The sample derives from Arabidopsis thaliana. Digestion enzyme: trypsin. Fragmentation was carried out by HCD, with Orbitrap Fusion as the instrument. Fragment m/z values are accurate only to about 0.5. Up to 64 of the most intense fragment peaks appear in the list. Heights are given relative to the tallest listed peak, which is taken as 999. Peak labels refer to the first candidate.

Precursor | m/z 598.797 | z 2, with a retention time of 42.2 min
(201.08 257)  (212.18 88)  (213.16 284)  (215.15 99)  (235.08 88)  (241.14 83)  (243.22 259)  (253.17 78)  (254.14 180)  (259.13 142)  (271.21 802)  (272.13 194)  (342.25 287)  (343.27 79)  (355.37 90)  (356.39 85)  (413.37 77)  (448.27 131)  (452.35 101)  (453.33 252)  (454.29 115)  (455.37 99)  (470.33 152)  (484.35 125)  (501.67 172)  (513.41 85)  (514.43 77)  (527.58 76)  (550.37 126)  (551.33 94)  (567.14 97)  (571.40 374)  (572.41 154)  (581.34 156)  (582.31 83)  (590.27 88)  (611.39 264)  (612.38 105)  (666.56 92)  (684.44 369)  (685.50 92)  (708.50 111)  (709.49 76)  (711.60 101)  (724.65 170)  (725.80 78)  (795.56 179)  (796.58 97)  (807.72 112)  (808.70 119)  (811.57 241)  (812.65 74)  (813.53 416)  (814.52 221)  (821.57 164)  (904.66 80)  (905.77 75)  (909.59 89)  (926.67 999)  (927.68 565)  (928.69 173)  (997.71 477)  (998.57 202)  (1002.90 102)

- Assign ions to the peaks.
  213.16 y2, 342.25 y3, 470.33 y4, 571.40 y5, 684.44 y6, 813.53 y7, 926.67 y8, 271.21 b3, 513.41 b5, 253.17 b3-H2O, 254.14 b3-NH3, 243.22 a3, 572.41 y5 iso1, 685.50 y6 iso1, 814.52 y7 iso1, 927.68 y8 iso1

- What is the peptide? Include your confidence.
  NGVLELTQEGH (secure, 99%)

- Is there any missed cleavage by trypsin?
  Zero missed sites.

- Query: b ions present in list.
  b3 and b5.